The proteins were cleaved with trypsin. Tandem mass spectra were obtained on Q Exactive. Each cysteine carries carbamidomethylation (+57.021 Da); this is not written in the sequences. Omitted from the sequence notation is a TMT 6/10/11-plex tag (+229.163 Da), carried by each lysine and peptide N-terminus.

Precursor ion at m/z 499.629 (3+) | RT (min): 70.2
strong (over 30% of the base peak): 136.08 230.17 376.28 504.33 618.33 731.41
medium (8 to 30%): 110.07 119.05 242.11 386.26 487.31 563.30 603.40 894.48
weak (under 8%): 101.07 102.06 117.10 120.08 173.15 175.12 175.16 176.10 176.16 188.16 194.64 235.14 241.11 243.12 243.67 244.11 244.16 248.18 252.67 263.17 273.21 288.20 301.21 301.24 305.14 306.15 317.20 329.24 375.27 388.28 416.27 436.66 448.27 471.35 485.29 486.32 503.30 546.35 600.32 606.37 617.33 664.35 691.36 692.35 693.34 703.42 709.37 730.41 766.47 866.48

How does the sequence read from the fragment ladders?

With a charge of 3+, the precursor at m/z 499.629 amounts to 1495.865 Da as a neutral molecule.

y series, read from the C-terminus, starting from water plus a proton (19.018):
y1 376.28: +357.26 = K(+229.16)
y2 504.33: +128.05 = Q
y3 603.40: +99.07 = V
y4 766.47: +163.07 = Y
The gap from the last y ion to the whole peptide (MH+) is 730.40, which corresponds to an unresolved gap

b ions: N-terminus first, starting mass one proton (1.007):
b1 317.20: +316.19 = S with the terminal +229.16
b2 416.27: +99.07 = V
b3 503.30: +87.03 = S
b4 618.33: +115.03 = D
b5 731.41: +113.08 = L/I
b6 894.48: +163.07 = Y
Whole peptide (MH+, less water) minus the last b ion: 584.38 = an unresolved gap

Sequence matched: SVSDLYVQK (theoretical mass 1495.865 Da). Telling L from I takes more than these masses.

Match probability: 99%
Peak identities: 376.28 is y1, 504.33 is y2, 252.67 is y2++, 603.40 is y3, 766.47 is y4, 317.20 is b1, 416.27 is b2, 503.30 is b3, 618.33 is b4, 731.41 is b5, 894.48 is b6, 486.32 is y2-H2O, 487.31 is y2-NH3, 244.16 is y2-NH3++, 485.29 is b3-H2O, 600.32 is b4-H2O, 388.28 is a2, 703.42 is a5, 866.48 is a6, 101.07 is Imm-Q, 136.08 is Imm-Y, 230.17 is whole tag